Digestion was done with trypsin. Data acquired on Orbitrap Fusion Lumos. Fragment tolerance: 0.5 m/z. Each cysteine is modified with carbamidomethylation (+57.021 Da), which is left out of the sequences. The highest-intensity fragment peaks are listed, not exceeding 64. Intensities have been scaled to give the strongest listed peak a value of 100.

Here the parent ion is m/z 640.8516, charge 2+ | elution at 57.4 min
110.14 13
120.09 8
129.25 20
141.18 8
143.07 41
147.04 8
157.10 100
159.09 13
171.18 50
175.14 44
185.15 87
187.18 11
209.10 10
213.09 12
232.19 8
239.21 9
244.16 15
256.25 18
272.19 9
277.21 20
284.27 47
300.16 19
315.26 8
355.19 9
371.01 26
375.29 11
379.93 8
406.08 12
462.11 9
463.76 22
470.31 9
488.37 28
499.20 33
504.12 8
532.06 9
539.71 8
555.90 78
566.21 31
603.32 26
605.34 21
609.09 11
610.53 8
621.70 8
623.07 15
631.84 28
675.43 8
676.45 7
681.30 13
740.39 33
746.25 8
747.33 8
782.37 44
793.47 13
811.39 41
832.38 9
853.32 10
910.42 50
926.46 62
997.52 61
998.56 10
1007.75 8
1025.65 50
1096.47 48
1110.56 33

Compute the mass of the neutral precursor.
1279.689 Da [(m/z − 1.00728) × 2].

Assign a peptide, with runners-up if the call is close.
AVLADAHDISLR (secure)

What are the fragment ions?
y1-H2O at 157.10, y10++ at 555.90, y8 at 926.46, y9 at 997.52, b2 at 171.18, b3 at 284.27, y1 at 175.14, a2 at 143.07, y7 at 811.39, y10 at 1110.56, y9++ at 499.20, y6 at 740.39, y4 at 488.37, precursor-H2O++ at 631.84, y5 at 603.32, y8++ at 463.76, y11++ at 605.34, a3 at 256.25, b8 or y7-H2O at 793.47, immonium H at 110.14, y3 at 375.29, y9 isotope at 998.56, b4 at 355.19, b5 at 470.31